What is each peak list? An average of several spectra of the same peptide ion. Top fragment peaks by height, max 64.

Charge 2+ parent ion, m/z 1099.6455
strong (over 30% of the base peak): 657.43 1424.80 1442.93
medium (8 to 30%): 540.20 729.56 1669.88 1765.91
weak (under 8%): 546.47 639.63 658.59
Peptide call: [TMT6plex]-IWQVPEILSEEVLGK[TMT6plex] (90%)
Modifications: a TMT 6/10/11-plex tag on the N-terminus and a TMT 6/10/11-plex tag on K15
Molecular formula: C97[13C]8H170N20[15N]2O28
Fragment annotation: 546.47 = y3 | 639.63 = b3-H2O | 657.43 = b3 | 658.59 = b3 isotope | 1424.80 = b10 | 1442.93 = y11 | 1669.88 = y13 | 1765.91 = b13

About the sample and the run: This sample is of Zea mays origin. Precursors were fragmented using CID. Fragments were measured at unit resolution, so match them within 0.5 m/z.